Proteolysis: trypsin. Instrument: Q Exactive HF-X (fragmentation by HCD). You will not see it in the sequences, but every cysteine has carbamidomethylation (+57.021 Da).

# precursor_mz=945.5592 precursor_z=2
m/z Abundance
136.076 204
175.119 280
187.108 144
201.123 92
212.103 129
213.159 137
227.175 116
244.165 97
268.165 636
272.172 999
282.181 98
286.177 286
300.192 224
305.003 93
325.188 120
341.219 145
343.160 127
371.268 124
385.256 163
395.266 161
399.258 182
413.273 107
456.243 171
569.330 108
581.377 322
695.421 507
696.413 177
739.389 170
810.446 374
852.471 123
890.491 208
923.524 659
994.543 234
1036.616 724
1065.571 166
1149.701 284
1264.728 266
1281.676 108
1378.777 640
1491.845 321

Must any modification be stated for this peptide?
No reportable modification.

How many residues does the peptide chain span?
Residues: 17.

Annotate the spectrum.
175.119 y1 | 272.172 y2 | 385.256 y3 | 581.377 y5 | 695.421 y6 | 810.446 y7 | 923.524 y8 | 1036.616 y9 | 1149.701 y10 | 1264.728 y11 | 1378.777 y12 | 1491.845 y13 | 187.108 b2 | 286.177 b3 | 399.258 b4 | 268.165 b3-H2O | 371.268 a4 | 212.103 internal NP | 213.159 internal VL | 227.175 internal LL | 282.181 internal SVL-H2O | 300.192 internal SVL | 341.219 internal LLN | 343.160 internal LND | 413.273 internal SVLL | 456.243 internal LLND

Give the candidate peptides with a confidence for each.
#1 VSVLLNDILLDNPVIPR [0.99]

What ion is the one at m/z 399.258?
The annotation at m/z 399.258 is b4, which stands for the first 4 residues (VSVL), charge 1+.

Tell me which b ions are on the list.
b2, b3 and b4.

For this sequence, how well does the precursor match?
theoretical_mz=945.5566; error=+2.8 ppm.

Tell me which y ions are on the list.
y1, y2, y3, y5, y6, y7, y8, y9, y10, y11, y12 and y13.